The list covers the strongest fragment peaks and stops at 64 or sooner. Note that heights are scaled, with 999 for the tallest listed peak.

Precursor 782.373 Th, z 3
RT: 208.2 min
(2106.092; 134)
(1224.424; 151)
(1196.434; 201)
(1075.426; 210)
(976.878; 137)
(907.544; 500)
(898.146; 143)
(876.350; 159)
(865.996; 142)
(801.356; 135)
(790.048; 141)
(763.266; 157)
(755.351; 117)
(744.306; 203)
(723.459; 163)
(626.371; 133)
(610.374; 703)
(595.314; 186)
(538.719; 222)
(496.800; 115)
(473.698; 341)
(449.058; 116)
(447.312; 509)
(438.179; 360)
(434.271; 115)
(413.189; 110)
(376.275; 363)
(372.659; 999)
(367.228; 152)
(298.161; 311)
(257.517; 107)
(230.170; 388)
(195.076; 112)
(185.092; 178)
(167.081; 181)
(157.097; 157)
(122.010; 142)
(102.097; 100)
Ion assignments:
internal-PS-CO	157.097
internal-PS-H2O	167.081
internal-PS	185.092
intact tag	230.170
b3++	298.161
b1+	367.228
b4++	372.659
y1+	376.275
b5++	438.179
y2+	447.312
b6++	473.698
b3+	595.314
y3+	610.374
y4+	723.459
b4+	744.306
y6+	907.544
b7+	1075.426
a8+	1196.434
b8+	1224.424
Proposed peptide: (+229.16)-HNNC(+45.99)MAEC(+45.99)LTPSIYAK(+229.16)
Match probability: 0.99
Other candidates: none
Modified residues: a TMT 6/10/11-plex tag on the N-terminus, methylthio (MMTS) blocking on C4, methylthio (MMTS) blocking on C8 and a TMT 6/10/11-plex tag on K16; Explained intensity: 71%; Bond coverage: 12 of 15; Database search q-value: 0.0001; Organism: Oryctolagus cuniculus; Precursor neutral mass: 2344.097 Da; Order not shown by the fragments: L9-T10, P11-S12

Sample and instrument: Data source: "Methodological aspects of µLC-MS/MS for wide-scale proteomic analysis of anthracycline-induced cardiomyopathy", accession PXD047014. Source organism: Oryctolagus cuniculus. The sample: strain: New Zealand White; material: left ventricular myocardium; tmt channels: daunorubicin-treated and saline control, 3 animals each. Proteolytic enzyme: trypsin. Instrument: Q Exactive, HCD.